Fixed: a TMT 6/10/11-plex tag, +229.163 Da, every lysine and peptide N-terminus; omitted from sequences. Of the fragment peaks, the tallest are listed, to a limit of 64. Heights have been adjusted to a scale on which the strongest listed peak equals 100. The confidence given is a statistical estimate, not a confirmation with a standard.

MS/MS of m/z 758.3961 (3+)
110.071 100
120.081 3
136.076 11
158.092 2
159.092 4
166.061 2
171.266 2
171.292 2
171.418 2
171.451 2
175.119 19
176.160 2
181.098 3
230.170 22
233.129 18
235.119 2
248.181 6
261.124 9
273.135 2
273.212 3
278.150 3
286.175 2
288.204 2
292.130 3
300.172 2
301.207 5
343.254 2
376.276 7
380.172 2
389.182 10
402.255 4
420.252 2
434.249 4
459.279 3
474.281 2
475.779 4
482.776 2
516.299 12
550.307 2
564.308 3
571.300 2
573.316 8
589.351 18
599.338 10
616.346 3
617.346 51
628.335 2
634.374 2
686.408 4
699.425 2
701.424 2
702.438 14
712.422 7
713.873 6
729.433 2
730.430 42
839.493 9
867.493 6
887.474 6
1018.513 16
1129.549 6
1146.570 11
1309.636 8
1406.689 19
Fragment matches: 175.119 y(1) +R; 288.204 y(2) +L; 474.281 y(3) +W; 887.474 y(7); 1018.513 y(8) +M; 1146.570 y(9) +Q; 1309.636 y(10) +Y; 1406.689 y(11) +P; 301.207 b(1) +A; 402.255 b(2) +T; 459.279 b(3) +G; 516.299 b(4) +G; 617.346 b(5) +T; 730.430 b(6) +L; 867.493 b(7) +H; 434.249 b(7)++; 482.776 b(8)++ +P; 564.308 b(9)++ +Y; 628.335 b(10)++ +Q; 158.092 y(1)-NH3; 571.300 y(4)-NH3; 1129.549 y(9)-NH3; 599.338 b(5)-H2O; 712.422 b(6)-H2O; 273.212 a(1); 589.351 a(5); 702.438 a(6); 839.493 a(7); 233.129 int PY-CO; 235.119 int HP; 261.124 int PY; 292.130 int YQ; 300.172 int WL; 389.182 int PYQ; 110.071 immonium H; 136.076 immonium Y; 159.092 immonium W; 230.170 intact tag
Interpretation: ATGGTLHPYQMEGLNWLR
Chance of being right: 0.99
Molecular formula: C99[13C]4H158N27[15N]O28S | Mass error: +1.7 ppm | Matched intensity: 86% | Backbone bonds with an ion: 14 of 17 | From protein: Chromodomain-helicase-DNA-binding protein 4 (CHD4, Q14839) | Location: 721-738 | Precursor neutral mass: 2272.166 Da | Termini: one end was not made by the enzyme | Residues whose order the peaks leave open: E12-N15

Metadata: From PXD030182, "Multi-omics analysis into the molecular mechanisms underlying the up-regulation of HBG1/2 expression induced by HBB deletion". The sample originates from Homo sapiens. Recorded for this sample: strain: HUDEP2; material: cells; mixed conditions: wild type and HBB knockout. The digesting enzyme was trypsin. For these measurements the instrument was LTQ Orbitrap and fragmentation was done by HCD.